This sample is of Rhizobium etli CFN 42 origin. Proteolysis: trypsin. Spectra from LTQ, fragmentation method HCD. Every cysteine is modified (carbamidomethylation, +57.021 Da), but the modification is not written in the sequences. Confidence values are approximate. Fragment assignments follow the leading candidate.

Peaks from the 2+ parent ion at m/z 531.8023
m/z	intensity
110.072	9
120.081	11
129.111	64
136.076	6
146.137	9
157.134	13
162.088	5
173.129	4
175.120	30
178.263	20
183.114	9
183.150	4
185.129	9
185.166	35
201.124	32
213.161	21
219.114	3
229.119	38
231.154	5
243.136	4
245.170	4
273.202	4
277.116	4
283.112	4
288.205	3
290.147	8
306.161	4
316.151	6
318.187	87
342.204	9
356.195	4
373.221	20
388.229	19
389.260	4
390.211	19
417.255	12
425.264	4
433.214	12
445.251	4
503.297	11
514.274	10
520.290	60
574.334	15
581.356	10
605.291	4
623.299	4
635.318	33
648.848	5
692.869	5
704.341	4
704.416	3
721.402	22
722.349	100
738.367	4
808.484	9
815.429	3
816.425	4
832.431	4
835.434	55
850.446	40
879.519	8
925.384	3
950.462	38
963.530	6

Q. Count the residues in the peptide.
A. The peptide has 10 residues.

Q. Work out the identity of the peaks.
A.
ion	m/z
y1 +R	175.120
y4 +GTG	390.211
y5 +I	503.297
y6 +A	574.334
y7 +F	721.402
y8 +E	850.446
y9 +L	963.530
b2 +VL	213.161
b3 +E	342.204
y8-18	832.431
a2	185.166
immonium F	120.081

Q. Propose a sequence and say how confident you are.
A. VLEFAIGTGR
Probability: 0.99
Runners-up: none found

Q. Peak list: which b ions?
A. b2 and b3.